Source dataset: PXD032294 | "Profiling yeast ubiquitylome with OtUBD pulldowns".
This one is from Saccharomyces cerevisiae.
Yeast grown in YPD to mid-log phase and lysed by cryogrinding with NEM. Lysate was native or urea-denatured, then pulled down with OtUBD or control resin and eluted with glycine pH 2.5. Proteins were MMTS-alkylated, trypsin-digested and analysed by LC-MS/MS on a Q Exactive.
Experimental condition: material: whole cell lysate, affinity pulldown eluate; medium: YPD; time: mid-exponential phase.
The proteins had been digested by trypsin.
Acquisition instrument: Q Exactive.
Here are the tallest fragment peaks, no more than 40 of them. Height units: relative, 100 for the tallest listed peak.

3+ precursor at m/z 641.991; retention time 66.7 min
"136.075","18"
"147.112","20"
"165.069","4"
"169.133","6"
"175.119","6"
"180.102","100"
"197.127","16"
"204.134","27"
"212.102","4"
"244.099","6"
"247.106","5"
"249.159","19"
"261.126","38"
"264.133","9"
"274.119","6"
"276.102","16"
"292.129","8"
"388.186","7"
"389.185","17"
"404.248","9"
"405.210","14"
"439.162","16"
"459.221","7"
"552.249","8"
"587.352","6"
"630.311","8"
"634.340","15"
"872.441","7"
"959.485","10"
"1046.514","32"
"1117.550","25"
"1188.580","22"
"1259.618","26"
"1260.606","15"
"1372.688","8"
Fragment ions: 261.126 is b2, 1046.514 is y10, 204.134 is y2, 1259.618 is y13, 1117.550 is y11, 1188.580 is y12, 147.112 is y1, 136.075 is imm. Y, 389.185 is b3, 276.102 is internal M(+15.99)Q, 439.162 is internal M(+15.99)QY, 197.127 is b2-CH4SO, 634.340 is y6, 405.210 is internal QYI, 959.485 is y9, 404.248 is y4, 264.133 is internal QY-CO, 292.129 is internal QY, 552.249 is b4, 630.311 is y13^2, 1372.688 is y14, 872.441 is y8
Putative peptide: IM(+15.99)QYIAAASSTHTESIGK
Confidence: high
Not ruled out: -
Theoretical neutral mass: 1922.9408 Da | Bonds covered: 13 of 17 | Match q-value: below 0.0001 | Stretches of unproven order: I1-M2, T11-H12, T13-E14, S15-I16